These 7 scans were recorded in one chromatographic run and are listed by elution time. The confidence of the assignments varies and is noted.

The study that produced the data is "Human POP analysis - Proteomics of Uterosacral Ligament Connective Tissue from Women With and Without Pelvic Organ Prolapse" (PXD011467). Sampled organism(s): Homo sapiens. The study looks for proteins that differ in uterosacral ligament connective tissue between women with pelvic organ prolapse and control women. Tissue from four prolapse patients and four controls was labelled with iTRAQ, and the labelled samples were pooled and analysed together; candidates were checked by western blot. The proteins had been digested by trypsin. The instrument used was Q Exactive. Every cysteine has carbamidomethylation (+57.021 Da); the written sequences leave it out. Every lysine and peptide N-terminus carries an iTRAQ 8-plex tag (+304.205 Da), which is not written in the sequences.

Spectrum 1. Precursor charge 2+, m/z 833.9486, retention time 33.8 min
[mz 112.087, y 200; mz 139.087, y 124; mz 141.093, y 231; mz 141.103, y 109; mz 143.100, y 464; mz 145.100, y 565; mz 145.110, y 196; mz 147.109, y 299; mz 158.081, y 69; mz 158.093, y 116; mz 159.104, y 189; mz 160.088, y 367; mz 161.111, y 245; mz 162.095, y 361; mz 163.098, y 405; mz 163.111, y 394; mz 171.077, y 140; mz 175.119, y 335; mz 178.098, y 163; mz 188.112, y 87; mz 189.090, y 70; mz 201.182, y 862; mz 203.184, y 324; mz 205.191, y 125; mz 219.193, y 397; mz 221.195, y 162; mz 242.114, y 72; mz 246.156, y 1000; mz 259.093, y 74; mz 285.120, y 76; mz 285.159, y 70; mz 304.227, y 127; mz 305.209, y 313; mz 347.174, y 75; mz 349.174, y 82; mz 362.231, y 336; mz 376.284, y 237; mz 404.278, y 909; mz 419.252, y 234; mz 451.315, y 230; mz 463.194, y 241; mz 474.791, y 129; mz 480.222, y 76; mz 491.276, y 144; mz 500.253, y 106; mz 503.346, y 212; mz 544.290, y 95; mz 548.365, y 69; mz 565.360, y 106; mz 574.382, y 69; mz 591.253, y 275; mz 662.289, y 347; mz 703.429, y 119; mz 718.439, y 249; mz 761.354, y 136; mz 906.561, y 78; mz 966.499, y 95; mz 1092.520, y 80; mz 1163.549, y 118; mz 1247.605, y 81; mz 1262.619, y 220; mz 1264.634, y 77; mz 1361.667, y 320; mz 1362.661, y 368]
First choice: VVATTQMQAADAR with an M+1 precursor
P(correct): 0.65
Lower-ranked matches: anything else (confidence 0.35)
Labelled peaks:
[mz 112.087, y 200, ann imm R-NH3; mz 139.087, y 124, ann ?; mz 141.093, y 231, ann ?; mz 141.103, y 109, ann ?; mz 143.100, y 464, ann ?; mz 145.100, y 565, ann ?; mz 145.110, y 196, ann ?; mz 147.109, y 299, ann ?; mz 158.081, y 69, ann ?; mz 158.093, y 116, ann y1-NH3; mz 159.104, y 189, ann ?; mz 160.088, y 367, ann ?; mz 161.111, y 245, ann ?; mz 162.095, y 361, ann ?; mz 163.098, y 405, ann ?; mz 163.111, y 394, ann ?; mz 171.077, y 140, ann ?; mz 175.119, y 335, ann y1; mz 178.098, y 163, ann ?; mz 188.112, y 87, ann ?; mz 189.090, y 70, ann ?; mz 201.182, y 862, ann ?; mz 203.184, y 324, ann ?; mz 205.191, y 125, ann ?; mz 219.193, y 397, ann ?; mz 221.195, y 162, ann ?; mz 242.114, y 72, ann ?; mz 246.156, y 1000, ann y2; mz 259.093, y 74, ann ?; mz 285.120, y 76, ann ?; mz 285.159, y 70, ann ?; mz 304.227, y 127, ann ?; mz 305.209, y 313, ann ?; mz 347.174, y 75, ann ?; mz 349.174, y 82, ann ?; mz 362.231, y 336, ann ?; mz 376.284, y 237, ann a1; mz 404.278, y 909, ann b1; mz 419.252, y 234, ann ?; mz 451.315, y 230, ann ?; mz 463.194, y 241, ann ?; mz 474.791, y 129, ann ?; mz 480.222, y 76, ann ?; mz 491.276, y 144, ann ?; mz 500.253, y 106, ann ?; mz 503.346, y 212, ann b2; mz 544.290, y 95, ann ?; mz 548.365, y 69, ann ?; mz 565.360, y 106, ann ?; mz 574.382, y 69, ann b3; mz 591.253, y 275, ann ?; mz 662.289, y 347, ann ?; mz 703.429, y 119, ann ?; mz 718.439, y 249, ann ?; mz 761.354, y 136, ann ?; mz 906.561, y 78, ann ?; mz 966.499, y 95, ann ?; mz 1092.520, y 80, ann y10; mz 1163.549, y 118, ann y11; mz 1247.605, y 81, ann ?; mz 1262.619, y 220, ann y12; mz 1264.634, y 77, ann ?; mz 1361.667, y 320, ann ?; mz 1362.661, y 368, ann ?]

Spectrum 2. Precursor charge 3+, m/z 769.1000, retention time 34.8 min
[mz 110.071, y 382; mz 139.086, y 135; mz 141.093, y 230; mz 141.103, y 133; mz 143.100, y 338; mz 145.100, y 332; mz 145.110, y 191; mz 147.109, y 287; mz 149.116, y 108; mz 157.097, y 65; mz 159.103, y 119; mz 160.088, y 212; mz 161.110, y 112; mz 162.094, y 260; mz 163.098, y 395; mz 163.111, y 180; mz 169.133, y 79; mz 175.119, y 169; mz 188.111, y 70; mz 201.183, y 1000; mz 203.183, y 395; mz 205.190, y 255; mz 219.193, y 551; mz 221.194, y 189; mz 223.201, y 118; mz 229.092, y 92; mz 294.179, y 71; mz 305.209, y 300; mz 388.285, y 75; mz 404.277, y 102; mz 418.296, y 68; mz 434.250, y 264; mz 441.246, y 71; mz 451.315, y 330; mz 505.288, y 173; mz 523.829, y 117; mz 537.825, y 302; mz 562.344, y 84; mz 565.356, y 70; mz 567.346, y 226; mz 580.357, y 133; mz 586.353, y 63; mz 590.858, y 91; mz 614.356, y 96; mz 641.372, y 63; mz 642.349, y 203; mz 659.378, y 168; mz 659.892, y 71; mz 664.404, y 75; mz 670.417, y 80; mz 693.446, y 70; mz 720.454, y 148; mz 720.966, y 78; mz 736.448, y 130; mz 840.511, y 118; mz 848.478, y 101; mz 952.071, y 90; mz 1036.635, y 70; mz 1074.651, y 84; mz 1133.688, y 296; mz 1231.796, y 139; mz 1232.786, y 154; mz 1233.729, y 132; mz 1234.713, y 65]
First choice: KGTVEGFEPADNK with an M+1 precursor
P(correct): 0.60
Lower-ranked matches: VDEEAEAKMLEK with an M+1 precursor (confidence 0.10); anything else (confidence 0.30)
Labelled peaks (first sequence):
[mz 110.071, y 382, ann ?; mz 139.086, y 135, ann ?; mz 141.093, y 230, ann ?; mz 141.103, y 133, ann ?; mz 143.100, y 338, ann ?; mz 145.100, y 332, ann ?; mz 145.110, y 191, ann ?; mz 147.109, y 287, ann ?; mz 149.116, y 108, ann ?; mz 157.097, y 65, ann ?; mz 159.103, y 119, ann ?; mz 160.088, y 212, ann ?; mz 161.110, y 112, ann ?; mz 162.094, y 260, ann ?; mz 163.098, y 395, ann ?; mz 163.111, y 180, ann ?; mz 169.133, y 79, ann ?; mz 175.119, y 169, ann ?; mz 188.111, y 70, ann ?; mz 201.183, y 1000, ann ?; mz 203.183, y 395, ann ?; mz 205.190, y 255, ann ?; mz 219.193, y 551, ann ?; mz 221.194, y 189, ann ?; mz 223.201, y 118, ann ?; mz 229.092, y 92, ann ?; mz 294.179, y 71, ann ?; mz 305.209, y 300, ann cleaved tag; mz 388.285, y 75, ann ?; mz 404.277, y 102, ann ?; mz 418.296, y 68, ann ?; mz 434.250, y 264, ann ?; mz 441.246, y 71, ann ?; mz 451.315, y 330, ann y1; mz 505.288, y 173, ann ?; mz 523.829, y 117, ann ?; mz 537.825, y 302, ann ?; mz 562.344, y 84, ann b5++; mz 565.356, y 70, ann y2; mz 567.346, y 226, ann ?; mz 580.357, y 133, ann ?; mz 586.353, y 63, ann ?; mz 590.858, y 91, ann b6++; mz 614.356, y 96, ann ?; mz 641.372, y 63, ann ?; mz 642.349, y 203, ann ?; mz 659.378, y 168, ann ?; mz 659.892, y 71, ann ?; mz 664.404, y 75, ann b7++; mz 670.417, y 80, ann ?; mz 693.446, y 70, ann ?; mz 720.454, y 148, ann ?; mz 720.966, y 78, ann ?; mz 736.448, y 130, ann ?; mz 840.511, y 118, ann ?; mz 848.478, y 101, ann y5; mz 952.071, y 90, ann ?; mz 1036.635, y 70, ann ?; mz 1074.651, y 84, ann ?; mz 1133.688, y 296, ann ?; mz 1231.796, y 139, ann ?; mz 1232.786, y 154, ann ?; mz 1233.729, y 132, ann ?; mz 1234.713, y 65, ann ?]

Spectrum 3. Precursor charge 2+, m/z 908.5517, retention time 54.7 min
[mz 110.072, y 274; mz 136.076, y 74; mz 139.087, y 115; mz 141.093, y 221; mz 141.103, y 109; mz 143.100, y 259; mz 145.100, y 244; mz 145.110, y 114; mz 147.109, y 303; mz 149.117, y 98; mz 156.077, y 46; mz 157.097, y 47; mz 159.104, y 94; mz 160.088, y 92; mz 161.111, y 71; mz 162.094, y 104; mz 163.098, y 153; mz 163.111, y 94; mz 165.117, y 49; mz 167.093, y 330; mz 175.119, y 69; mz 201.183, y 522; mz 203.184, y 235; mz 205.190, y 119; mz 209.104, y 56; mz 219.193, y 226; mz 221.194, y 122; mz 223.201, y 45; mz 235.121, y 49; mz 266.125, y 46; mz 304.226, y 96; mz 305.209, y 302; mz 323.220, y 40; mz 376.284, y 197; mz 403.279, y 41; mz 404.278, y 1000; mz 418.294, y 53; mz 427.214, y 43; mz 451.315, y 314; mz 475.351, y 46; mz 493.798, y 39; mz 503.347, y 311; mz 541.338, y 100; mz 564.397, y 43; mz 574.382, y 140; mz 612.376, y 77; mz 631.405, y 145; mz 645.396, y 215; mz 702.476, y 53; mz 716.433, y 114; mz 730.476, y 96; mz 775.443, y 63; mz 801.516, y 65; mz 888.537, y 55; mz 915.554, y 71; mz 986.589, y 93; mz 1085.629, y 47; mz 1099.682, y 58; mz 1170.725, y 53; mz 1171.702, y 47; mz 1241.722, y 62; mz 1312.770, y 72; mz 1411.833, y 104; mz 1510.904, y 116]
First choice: VHAYIISYLK with an M+1 precursor
P(correct): 0.99
PTMs: only the fixed ones
Explained intensity: 26%
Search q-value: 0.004
Labelled peaks:
[mz 110.072, y 274, ann imm H; mz 136.076, y 74, ann imm Y; mz 139.087, y 115, ann ?; mz 141.093, y 221, ann ?; mz 141.103, y 109, ann ?; mz 143.100, y 259, ann ?; mz 145.100, y 244, ann ?; mz 145.110, y 114, ann ?; mz 147.109, y 303, ann ?; mz 149.117, y 98, ann ?; mz 156.077, y 46, ann ?; mz 157.097, y 47, ann ?; mz 159.104, y 94, ann ?; mz 160.088, y 92, ann ?; mz 161.111, y 71, ann ?; mz 162.094, y 104, ann ?; mz 163.098, y 153, ann ?; mz 163.111, y 94, ann ?; mz 165.117, y 49, ann ?; mz 167.093, y 330, ann ?; mz 175.119, y 69, ann ?; mz 201.183, y 522, ann ?; mz 203.184, y 235, ann ?; mz 205.190, y 119, ann ?; mz 209.104, y 56, ann ?; mz 219.193, y 226, ann ?; mz 221.194, y 122, ann ?; mz 223.201, y 45, ann ?; mz 235.121, y 49, ann ?; mz 266.125, y 46, ann ?; mz 304.226, y 96, ann ?; mz 305.209, y 302, ann ?; mz 323.220, y 40, ann ?; mz 376.284, y 197, ann a1; mz 403.279, y 41, ann ?; mz 404.278, y 1000, ann b1; mz 418.294, y 53, ann ?; mz 427.214, y 43, ann ?; mz 451.315, y 314, ann y1; mz 475.351, y 46, ann ?; mz 493.798, y 39, ann ?; mz 503.347, y 311, ann ?; mz 541.338, y 100, ann b2; mz 564.397, y 43, ann y2; mz 574.382, y 140, ann ?; mz 612.376, y 77, ann b3; mz 631.405, y 145, ann ?; mz 645.396, y 215, ann ?; mz 702.476, y 53, ann ?; mz 716.433, y 114, ann ?; mz 730.476, y 96, ann ?; mz 775.443, y 63, ann b4; mz 801.516, y 65, ann ?; mz 888.537, y 55, ann b5; mz 915.554, y 71, ann ?; mz 986.589, y 93, ann ?; mz 1085.629, y 47, ann ?; mz 1099.682, y 58, ann ?; mz 1170.725, y 53, ann ?; mz 1171.702, y 47, ann ?; mz 1241.722, y 62, ann ?; mz 1312.770, y 72, ann ?; mz 1411.833, y 104, ann y9; mz 1510.904, y 116, ann ?]

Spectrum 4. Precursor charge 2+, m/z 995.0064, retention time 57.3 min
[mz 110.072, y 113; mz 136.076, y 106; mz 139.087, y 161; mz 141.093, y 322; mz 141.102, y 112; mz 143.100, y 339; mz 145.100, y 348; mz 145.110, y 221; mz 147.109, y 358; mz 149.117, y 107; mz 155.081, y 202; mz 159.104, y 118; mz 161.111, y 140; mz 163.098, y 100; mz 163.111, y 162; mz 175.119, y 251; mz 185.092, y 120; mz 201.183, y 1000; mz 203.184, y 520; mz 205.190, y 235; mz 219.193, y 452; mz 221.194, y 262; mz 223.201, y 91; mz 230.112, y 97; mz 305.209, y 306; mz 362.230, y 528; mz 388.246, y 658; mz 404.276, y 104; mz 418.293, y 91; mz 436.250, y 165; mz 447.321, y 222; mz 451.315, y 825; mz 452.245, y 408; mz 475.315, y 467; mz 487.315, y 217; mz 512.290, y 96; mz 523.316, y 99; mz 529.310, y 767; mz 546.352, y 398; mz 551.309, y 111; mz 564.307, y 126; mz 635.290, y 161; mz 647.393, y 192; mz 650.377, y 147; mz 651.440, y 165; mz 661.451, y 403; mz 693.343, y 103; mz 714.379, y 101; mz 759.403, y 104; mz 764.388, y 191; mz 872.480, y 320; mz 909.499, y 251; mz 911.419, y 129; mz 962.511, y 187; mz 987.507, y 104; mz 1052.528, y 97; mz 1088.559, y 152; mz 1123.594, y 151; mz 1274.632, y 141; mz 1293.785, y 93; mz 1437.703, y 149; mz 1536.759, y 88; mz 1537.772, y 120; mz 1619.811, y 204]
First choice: M(+15.99)VYWTDITEPSIGR with an M+1 precursor
P(correct): 0.99
PTMs: oxidation on M1
Explained intensity: 25%
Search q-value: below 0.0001
Labelled peaks:
[mz 110.072, y 113, ann ?; mz 136.076, y 106, ann imm Y; mz 139.087, y 161, ann ?; mz 141.093, y 322, ann ?; mz 141.102, y 112, ann ?; mz 143.100, y 339, ann ?; mz 145.100, y 348, ann ?; mz 145.110, y 221, ann ?; mz 147.109, y 358, ann ?; mz 149.117, y 107, ann ?; mz 155.081, y 202, ann ?; mz 159.104, y 118, ann ?; mz 161.111, y 140, ann ?; mz 163.098, y 100, ann ?; mz 163.111, y 162, ann ?; mz 175.119, y 251, ann y1; mz 185.092, y 120, ann ?; mz 201.183, y 1000, ann ?; mz 203.184, y 520, ann ?; mz 205.190, y 235, ann ?; mz 219.193, y 452, ann ?; mz 221.194, y 262, ann ?; mz 223.201, y 91, ann ?; mz 230.112, y 97, ann ?; mz 305.209, y 306, ann ?; mz 362.230, y 528, ann ?; mz 388.246, y 658, ann ?; mz 404.276, y 104, ann ?; mz 418.293, y 91, ann ?; mz 436.250, y 165, ann ?; mz 447.321, y 222, ann ?; mz 451.315, y 825, ann ?; mz 452.245, y 408, ann b1; mz 475.315, y 467, ann ?; mz 487.315, y 217, ann b2-CH4SO; mz 512.290, y 96, ann y5-NH3; mz 523.316, y 99, ann a2; mz 529.310, y 767, ann y5; mz 546.352, y 398, ann ?; mz 551.309, y 111, ann b2; mz 564.307, y 126, ann ?; mz 635.290, y 161, ann ?; mz 647.393, y 192, ann ?; mz 650.377, y 147, ann b3-CH4SO; mz 651.440, y 165, ann ?; mz 661.451, y 403, ann ?; mz 693.343, y 103, ann ?; mz 714.379, y 101, ann b3; mz 759.403, y 104, ann y7; mz 764.388, y 191, ann ?; mz 872.480, y 320, ann y8; mz 909.499, y 251, ann ?; mz 911.419, y 129, ann ?; mz 962.511, y 187, ann p-CH4SO++; mz 987.507, y 104, ann y9; mz 1052.528, y 97, ann b6-CH4SO; mz 1088.559, y 152, ann y10; mz 1123.594, y 151, ann ?; mz 1274.632, y 141, ann y11; mz 1293.785, y 93, ann ?; mz 1437.703, y 149, ann y12; mz 1536.759, y 88, ann y13; mz 1537.772, y 120, ann y13 13C; mz 1619.811, y 204, ann ?]

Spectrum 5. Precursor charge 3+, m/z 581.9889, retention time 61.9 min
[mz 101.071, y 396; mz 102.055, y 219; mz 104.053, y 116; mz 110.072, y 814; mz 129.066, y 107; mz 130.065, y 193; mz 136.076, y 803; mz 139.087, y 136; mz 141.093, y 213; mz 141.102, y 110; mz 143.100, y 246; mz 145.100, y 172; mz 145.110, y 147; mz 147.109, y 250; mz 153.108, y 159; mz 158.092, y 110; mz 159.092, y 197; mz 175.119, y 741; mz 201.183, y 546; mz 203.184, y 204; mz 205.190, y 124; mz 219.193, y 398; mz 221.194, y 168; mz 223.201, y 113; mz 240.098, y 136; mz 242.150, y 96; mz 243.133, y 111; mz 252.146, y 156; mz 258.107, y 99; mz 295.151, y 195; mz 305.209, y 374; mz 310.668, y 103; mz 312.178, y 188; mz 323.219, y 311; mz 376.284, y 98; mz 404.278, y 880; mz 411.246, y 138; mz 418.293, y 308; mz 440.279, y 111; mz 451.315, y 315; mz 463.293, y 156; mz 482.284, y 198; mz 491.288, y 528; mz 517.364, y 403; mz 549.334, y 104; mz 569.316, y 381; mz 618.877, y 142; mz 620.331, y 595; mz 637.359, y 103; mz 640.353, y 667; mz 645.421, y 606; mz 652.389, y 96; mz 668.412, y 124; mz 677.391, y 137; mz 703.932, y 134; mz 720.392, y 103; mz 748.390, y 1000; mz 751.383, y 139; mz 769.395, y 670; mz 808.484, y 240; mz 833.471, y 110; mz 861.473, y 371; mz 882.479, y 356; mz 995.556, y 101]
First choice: WEQLLEASAVHR with an M+1 precursor
P(correct): 0.99
PTMs: only the fixed ones
Explained intensity: 49%
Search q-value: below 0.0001
Labelled peaks:
[mz 101.071, y 396, ann imm Q; mz 102.055, y 219, ann imm E; mz 104.053, y 116, ann ?; mz 110.072, y 814, ann imm H; mz 129.066, y 107, ann ?; mz 130.065, y 193, ann ?; mz 136.076, y 803, ann ?; mz 139.087, y 136, ann ?; mz 141.093, y 213, ann ?; mz 141.102, y 110, ann ?; mz 143.100, y 246, ann ?; mz 145.100, y 172, ann ?; mz 145.110, y 147, ann ?; mz 147.109, y 250, ann ?; mz 153.108, y 159, ann ?; mz 158.092, y 110, ann y1-NH3; mz 159.092, y 197, ann imm W; mz 175.119, y 741, ann y1; mz 201.183, y 546, ann ?; mz 203.184, y 204, ann ?; mz 205.190, y 124, ann ?; mz 219.193, y 398, ann ?; mz 221.194, y 168, ann ?; mz 223.201, y 113, ann ?; mz 240.098, y 136, ann EQ-H2O internal; mz 242.150, y 96, ann QL internal; mz 243.133, y 111, ann LE internal; mz 252.146, y 156, ann ?; mz 258.107, y 99, ann EQ internal; mz 295.151, y 195, ann y2-NH3; mz 305.209, y 374, ann ?; mz 310.668, y 103, ann ?; mz 312.178, y 188, ann y2; mz 323.219, y 311, ann ?; mz 376.284, y 98, ann ?; mz 404.278, y 880, ann ?; mz 411.246, y 138, ann y3; mz 418.293, y 308, ann ?; mz 440.279, y 111, ann ?; mz 451.315, y 315, ann ?; mz 463.293, y 156, ann a1; mz 482.284, y 198, ann y4; mz 491.288, y 528, ann b1; mz 517.364, y 403, ann ?; mz 549.334, y 104, ann ?; mz 569.316, y 381, ann y5; mz 618.877, y 142, ann ?; mz 620.331, y 595, ann b2; mz 637.359, y 103, ann ?; mz 640.353, y 667, ann y6; mz 645.421, y 606, ann ?; mz 652.389, y 96, ann ?; mz 668.412, y 124, ann ?; mz 677.391, y 137, ann ?; mz 703.932, y 134, ann ?; mz 720.392, y 103, ann a3; mz 748.390, y 1000, ann b3; mz 751.383, y 139, ann y7-H2O; mz 769.395, y 670, ann y7; mz 808.484, y 240, ann ?; mz 833.471, y 110, ann ?; mz 861.473, y 371, ann b4; mz 882.479, y 356, ann y8; mz 995.556, y 101, ann y9]

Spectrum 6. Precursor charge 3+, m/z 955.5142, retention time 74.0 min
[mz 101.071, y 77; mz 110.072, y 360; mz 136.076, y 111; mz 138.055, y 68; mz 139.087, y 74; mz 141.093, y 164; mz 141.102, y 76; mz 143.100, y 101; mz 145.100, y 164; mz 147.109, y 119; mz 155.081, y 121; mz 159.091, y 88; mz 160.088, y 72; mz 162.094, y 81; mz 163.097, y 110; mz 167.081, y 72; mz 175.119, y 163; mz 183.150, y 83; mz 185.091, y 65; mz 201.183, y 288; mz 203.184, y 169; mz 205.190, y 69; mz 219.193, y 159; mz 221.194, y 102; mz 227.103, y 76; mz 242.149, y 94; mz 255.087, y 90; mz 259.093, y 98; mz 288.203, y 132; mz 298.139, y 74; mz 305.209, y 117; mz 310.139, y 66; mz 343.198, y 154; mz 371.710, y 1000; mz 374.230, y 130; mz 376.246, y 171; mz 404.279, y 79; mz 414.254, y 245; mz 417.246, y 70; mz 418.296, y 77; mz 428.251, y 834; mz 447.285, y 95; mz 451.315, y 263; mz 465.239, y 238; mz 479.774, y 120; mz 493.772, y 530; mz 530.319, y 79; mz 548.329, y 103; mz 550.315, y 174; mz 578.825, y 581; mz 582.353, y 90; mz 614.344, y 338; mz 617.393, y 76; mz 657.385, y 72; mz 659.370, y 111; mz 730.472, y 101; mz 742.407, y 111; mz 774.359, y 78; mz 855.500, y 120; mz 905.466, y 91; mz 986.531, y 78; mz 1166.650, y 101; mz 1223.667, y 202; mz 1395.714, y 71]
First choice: AATHGLMLGALQGDGPLPAELEELR with an M+1 precursor
P(correct): 0.98
PTMs: only the fixed ones
Explained intensity: 59%
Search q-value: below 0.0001
Labelled peaks:
[mz 101.071, y 77, ann imm Q; mz 110.072, y 360, ann imm H; mz 136.076, y 111, ann ?; mz 138.055, y 68, ann ?; mz 139.087, y 74, ann ?; mz 141.093, y 164, ann ?; mz 141.102, y 76, ann ?; mz 143.100, y 101, ann ?; mz 145.100, y 164, ann ?; mz 147.109, y 119, ann ?; mz 155.081, y 121, ann GP internal; mz 159.091, y 88, ann ?; mz 160.088, y 72, ann ?; mz 162.094, y 81, ann ?; mz 163.097, y 110, ann ?; mz 167.081, y 72, ann ?; mz 175.119, y 163, ann y1; mz 183.150, y 83, ann ?; mz 185.091, y 65, ann ?; mz 201.183, y 288, ann ?; mz 203.184, y 169, ann ?; mz 205.190, y 69, ann ?; mz 219.193, y 159, ann ?; mz 221.194, y 102, ann ?; mz 227.103, y 76, ann ?; mz 242.149, y 94, ann LQ internal; mz 255.087, y 90, ann ?; mz 259.093, y 98, ann EE internal; mz 288.203, y 132, ann y2; mz 298.139, y 74, ann PAE internal; mz 305.209, y 117, ann ?; mz 310.139, y 66, ann ?; mz 343.198, y 154, ann b4++; mz 371.710, y 1000, ann b5++; mz 374.230, y 130, ann ?; mz 376.246, y 171, ann b1; mz 404.279, y 79, ann ?; mz 414.254, y 245, ann ?; mz 417.246, y 70, ann y3; mz 418.296, y 77, ann ?; mz 428.251, y 834, ann b6++; mz 447.285, y 95, ann b2; mz 451.315, y 263, ann ?; mz 465.239, y 238, ann ?; mz 479.774, y 120, ann ?; mz 493.772, y 530, ann b7++; mz 530.319, y 79, ann b3-H2O; mz 548.329, y 103, ann b3; mz 550.315, y 174, ann b8++; mz 578.825, y 581, ann b9++; mz 582.353, y 90, ann ?; mz 614.344, y 338, ann b10++; mz 617.393, y 76, ann ?; mz 657.385, y 72, ann ?; mz 659.370, y 111, ann y5; mz 730.472, y 101, ann ?; mz 742.407, y 111, ann b5; mz 774.359, y 78, ann ?; mz 855.500, y 120, ann b6; mz 905.466, y 91, ann ?; mz 986.531, y 78, ann b7; mz 1166.650, y 101, ann y10; mz 1223.667, y 202, ann y11; mz 1395.714, y 71, ann y13]

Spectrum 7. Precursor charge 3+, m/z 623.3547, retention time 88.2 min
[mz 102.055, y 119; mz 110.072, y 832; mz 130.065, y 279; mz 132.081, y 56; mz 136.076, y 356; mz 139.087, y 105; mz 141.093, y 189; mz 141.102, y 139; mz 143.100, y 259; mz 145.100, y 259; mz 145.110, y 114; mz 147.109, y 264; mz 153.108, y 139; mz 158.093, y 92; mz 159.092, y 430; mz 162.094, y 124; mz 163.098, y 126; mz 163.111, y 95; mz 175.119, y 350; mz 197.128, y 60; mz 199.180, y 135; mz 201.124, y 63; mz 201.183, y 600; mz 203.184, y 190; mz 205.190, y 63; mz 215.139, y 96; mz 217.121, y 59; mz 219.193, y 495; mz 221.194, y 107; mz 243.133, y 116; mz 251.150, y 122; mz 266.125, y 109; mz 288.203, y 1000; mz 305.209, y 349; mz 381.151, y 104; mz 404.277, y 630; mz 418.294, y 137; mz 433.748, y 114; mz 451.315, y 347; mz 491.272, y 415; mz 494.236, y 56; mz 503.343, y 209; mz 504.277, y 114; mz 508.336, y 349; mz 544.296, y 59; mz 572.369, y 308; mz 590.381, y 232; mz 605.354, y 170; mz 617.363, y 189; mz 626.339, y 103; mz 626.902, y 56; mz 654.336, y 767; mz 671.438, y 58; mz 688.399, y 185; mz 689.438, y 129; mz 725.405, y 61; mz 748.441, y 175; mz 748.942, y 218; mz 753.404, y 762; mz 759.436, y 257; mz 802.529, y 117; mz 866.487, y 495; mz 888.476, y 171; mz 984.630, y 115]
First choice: GEYVLLEAALTDLR with an M+1 precursor
P(correct): 0.99
PTMs: only the fixed ones
Explained intensity: 36%
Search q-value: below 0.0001
Labelled peaks:
[mz 102.055, y 119, ann imm E; mz 110.072, y 832, ann ?; mz 130.065, y 279, ann ?; mz 132.081, y 56, ann ?; mz 136.076, y 356, ann imm Y; mz 139.087, y 105, ann ?; mz 141.093, y 189, ann ?; mz 141.102, y 139, ann ?; mz 143.100, y 259, ann ?; mz 145.100, y 259, ann ?; mz 145.110, y 114, ann ?; mz 147.109, y 264, ann ?; mz 153.108, y 139, ann ?; mz 158.093, y 92, ann y1-NH3; mz 159.092, y 430, ann ?; mz 162.094, y 124, ann ?; mz 163.098, y 126, ann ?; mz 163.111, y 95, ann ?; mz 175.119, y 350, ann y1; mz 197.128, y 60, ann ?; mz 199.180, y 135, ann ?; mz 201.124, y 63, ann ?; mz 201.183, y 600, ann ?; mz 203.184, y 190, ann ?; mz 205.190, y 63, ann ?; mz 215.139, y 96, ann ?; mz 217.121, y 59, ann ?; mz 219.193, y 495, ann ?; mz 221.194, y 107, ann ?; mz 243.133, y 116, ann ?; mz 251.150, y 122, ann ?; mz 266.125, y 109, ann ?; mz 288.203, y 1000, ann y2; mz 305.209, y 349, ann ?; mz 381.151, y 104, ann ?; mz 404.277, y 630, ann ?; mz 418.294, y 137, ann ?; mz 433.748, y 114, ann ?; mz 451.315, y 347, ann ?; mz 491.272, y 415, ann b2; mz 494.236, y 56, ann ?; mz 503.343, y 209, ann ?; mz 504.277, y 114, ann y4; mz 508.336, y 349, ann ?; mz 544.296, y 59, ann ?; mz 572.369, y 308, ann ?; mz 590.381, y 232, ann ?; mz 605.354, y 170, ann ?; mz 617.363, y 189, ann y5; mz 626.339, y 103, ann a3; mz 626.902, y 56, ann ?; mz 654.336, y 767, ann b3; mz 671.438, y 58, ann ?; mz 688.399, y 185, ann y6; mz 689.438, y 129, ann ?; mz 725.405, y 61, ann ?; mz 748.441, y 175, ann ?; mz 748.942, y 218, ann ?; mz 753.404, y 762, ann b4; mz 759.436, y 257, ann y7; mz 802.529, y 117, ann ?; mz 866.487, y 495, ann b5; mz 888.476, y 171, ann y8; mz 984.630, y 115, ann ?]